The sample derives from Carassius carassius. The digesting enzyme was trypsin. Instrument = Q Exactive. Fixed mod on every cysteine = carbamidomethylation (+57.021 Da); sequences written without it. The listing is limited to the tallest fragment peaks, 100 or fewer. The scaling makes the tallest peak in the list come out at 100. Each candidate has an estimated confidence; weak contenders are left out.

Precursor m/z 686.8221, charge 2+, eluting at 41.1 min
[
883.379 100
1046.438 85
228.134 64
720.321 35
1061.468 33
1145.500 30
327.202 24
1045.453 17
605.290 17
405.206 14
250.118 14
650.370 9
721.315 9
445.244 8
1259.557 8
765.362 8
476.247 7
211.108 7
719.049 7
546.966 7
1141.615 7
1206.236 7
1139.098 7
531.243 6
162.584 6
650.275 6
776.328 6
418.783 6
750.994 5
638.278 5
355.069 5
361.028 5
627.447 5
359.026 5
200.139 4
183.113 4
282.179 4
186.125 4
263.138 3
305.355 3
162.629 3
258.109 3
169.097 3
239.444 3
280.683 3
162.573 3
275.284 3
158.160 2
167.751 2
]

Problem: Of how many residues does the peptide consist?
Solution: Residues: 12.

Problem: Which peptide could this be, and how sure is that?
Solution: INVYYN(deam)EASGNK [secure]

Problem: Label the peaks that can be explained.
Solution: 200.14 (a2); 211.11 (b2-NH3); 228.13 (b2); 263.14 (int VY); 327.20 (b3); 405.21 (y4); 476.25 (y5); 605.29 (y6); 720.32 (y7); 883.38 (y8); 1046.44 (y9); 1145.50 (y10); 1259.56 (y11)

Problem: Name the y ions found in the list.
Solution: y4, y5, y6, y7, y8, y9, y10 and y11.

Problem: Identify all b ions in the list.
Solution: b2 and b3.